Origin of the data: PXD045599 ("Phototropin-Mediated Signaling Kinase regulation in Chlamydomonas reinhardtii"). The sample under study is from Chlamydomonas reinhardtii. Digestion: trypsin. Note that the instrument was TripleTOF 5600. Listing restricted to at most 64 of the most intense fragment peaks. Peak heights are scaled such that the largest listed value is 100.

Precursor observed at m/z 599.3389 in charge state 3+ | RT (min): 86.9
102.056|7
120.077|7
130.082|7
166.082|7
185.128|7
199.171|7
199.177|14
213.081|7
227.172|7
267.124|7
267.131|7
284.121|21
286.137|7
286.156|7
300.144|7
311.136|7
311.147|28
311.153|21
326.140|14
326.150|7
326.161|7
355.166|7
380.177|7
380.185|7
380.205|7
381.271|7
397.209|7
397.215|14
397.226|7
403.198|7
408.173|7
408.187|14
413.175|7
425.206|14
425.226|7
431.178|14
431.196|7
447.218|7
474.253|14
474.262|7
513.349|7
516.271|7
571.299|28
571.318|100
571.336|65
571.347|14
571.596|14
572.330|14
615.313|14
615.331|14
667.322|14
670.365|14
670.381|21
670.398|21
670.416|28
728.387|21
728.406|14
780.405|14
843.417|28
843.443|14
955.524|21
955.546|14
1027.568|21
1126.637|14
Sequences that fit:
1) IAPDAFLLGEVVPGNGVK (high)
Formula: C83H134N20O24
Monoisotopic mass: 1794.9880 Da
Mass error: +3.8 ppm
Share of listed intensity explained: 22%
Cleavages seen: 8 of 17
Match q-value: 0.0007
Taxon: Chlamydomonas reinhardtii
Measured neutral mass: 1794.995 Da
Order not shown by the fragments: I1-A2, P3-D4, A5-F6, G9-V11, G14-K18
Peak assignments: 102.056 immonium E, 185.128 b2, 286.137 int. GEV, 397.209 b4, 474.262 y5, 571.318 y6, 615.313 b6, 670.381 y7, 728.406 b7, 955.524 y10